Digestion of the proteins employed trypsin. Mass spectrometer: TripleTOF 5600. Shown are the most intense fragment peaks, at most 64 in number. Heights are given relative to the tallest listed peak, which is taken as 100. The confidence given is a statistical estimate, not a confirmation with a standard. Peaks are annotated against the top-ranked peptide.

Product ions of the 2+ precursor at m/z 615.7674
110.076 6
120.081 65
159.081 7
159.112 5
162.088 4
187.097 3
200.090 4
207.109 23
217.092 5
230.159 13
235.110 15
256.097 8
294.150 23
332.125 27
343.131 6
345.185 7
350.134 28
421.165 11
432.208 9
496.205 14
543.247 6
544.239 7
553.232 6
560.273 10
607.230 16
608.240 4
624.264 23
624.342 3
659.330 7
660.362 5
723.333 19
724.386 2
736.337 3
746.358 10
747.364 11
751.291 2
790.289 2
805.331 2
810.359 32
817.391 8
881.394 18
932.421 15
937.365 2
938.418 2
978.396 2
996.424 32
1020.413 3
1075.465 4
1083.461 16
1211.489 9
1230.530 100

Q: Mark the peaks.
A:
m/z 294.150: y2 +M[Oxidation]K
m/z 496.205: y4 +SD
m/z 624.264: y5 +Q
m/z 723.333: y6 +V
m/z 810.359: y7 +S
m/z 881.394: y8 +A
m/z 996.424: y9 +D
m/z 1083.461: y10 +S
m/z 235.110: b2 +FS
m/z 350.134: b3 +D
m/z 421.165: b4 +A
m/z 607.230: y5-NH3
m/z 659.330: y6-CH4SO
m/z 432.208: y8-H2O++
m/z 332.125: b3-H2O
m/z 805.331: b8-NH3
m/z 207.109: a2
m/z 1230.530: precursor
m/z 120.081: imm(F)

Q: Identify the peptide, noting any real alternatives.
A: FSDASVQSDM[Oxidation]K
Confidence: near certain